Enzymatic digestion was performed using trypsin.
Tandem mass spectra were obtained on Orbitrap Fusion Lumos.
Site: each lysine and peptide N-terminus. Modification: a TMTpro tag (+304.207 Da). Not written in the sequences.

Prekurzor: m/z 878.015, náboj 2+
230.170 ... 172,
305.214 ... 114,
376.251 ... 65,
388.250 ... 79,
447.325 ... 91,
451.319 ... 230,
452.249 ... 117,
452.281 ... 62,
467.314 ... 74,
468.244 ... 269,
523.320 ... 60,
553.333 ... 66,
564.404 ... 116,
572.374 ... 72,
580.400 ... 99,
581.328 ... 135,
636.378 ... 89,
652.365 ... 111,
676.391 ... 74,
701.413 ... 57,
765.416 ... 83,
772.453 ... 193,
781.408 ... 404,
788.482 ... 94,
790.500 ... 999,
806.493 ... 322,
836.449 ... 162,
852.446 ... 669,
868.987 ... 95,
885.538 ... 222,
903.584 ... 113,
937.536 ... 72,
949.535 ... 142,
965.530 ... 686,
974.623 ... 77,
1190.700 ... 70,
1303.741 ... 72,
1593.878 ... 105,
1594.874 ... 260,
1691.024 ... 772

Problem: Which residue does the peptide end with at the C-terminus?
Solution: Lysine, written K.

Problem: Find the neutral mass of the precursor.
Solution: Result 1754.015 Da; calc: (m/z − 1.00728) × 2.

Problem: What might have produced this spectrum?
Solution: M(+31.99)IAEAIPELK
Confidence in the match: 0.90

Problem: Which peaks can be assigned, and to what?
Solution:
790.500,y4
965.530,b6
852.446,b5
781.408,b4
468.244,b1
451.319,y1
581.328,b2
564.404,y2
305.214,intact tag
903.584,y5
652.365,b3
974.623,y6
937.536,a6
553.333,a2

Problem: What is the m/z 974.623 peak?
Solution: The ion y6 accounts for m/z 974.623: the last 6 residues (AIPELK), charge 1+.

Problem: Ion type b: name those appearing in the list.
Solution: b1, b2, b3, b4, b5 and b6.